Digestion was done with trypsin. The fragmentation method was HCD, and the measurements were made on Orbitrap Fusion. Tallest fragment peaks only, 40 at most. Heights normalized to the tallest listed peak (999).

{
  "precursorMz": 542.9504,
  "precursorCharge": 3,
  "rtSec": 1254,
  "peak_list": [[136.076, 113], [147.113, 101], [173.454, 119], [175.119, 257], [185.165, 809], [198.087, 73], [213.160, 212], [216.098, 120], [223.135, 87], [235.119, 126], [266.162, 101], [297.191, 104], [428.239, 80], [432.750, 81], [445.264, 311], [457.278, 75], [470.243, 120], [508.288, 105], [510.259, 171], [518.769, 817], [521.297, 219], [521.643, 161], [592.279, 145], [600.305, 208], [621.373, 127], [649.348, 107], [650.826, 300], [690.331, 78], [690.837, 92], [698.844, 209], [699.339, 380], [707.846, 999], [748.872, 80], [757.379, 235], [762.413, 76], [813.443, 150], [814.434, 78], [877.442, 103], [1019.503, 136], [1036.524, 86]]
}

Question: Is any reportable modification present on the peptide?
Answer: None to report.

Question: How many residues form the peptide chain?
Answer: Number of residues: 14.

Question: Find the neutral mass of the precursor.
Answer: 1625.829 Da, from (m/z − 1.00728) × 3.

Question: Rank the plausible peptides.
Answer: LVNTYPHELDGGRR, probability 99%

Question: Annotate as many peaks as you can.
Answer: [(136.076, "Y immonium"), (175.119, "y1"), (185.165, "a2"), (198.087, "NT-H2O internal"), (213.160, "b2"), (216.098, "NT internal"), (223.135, "y4++"), (235.119, "PH internal"), (428.239, "y4-NH3"), (445.264, "y4"), (470.243, "y8++"), (510.259, "y9-NH3++"), (518.769, "y9++"), (600.305, "y10++"), (650.826, "y11++"), (698.844, "y12-H2O++"), (699.339, "y12-NH3++"), (707.846, "y12++"), (748.872, "y13-NH3++"), (757.379, "y13++"), (1019.503, "y9-NH3"), (1036.524, "y9")]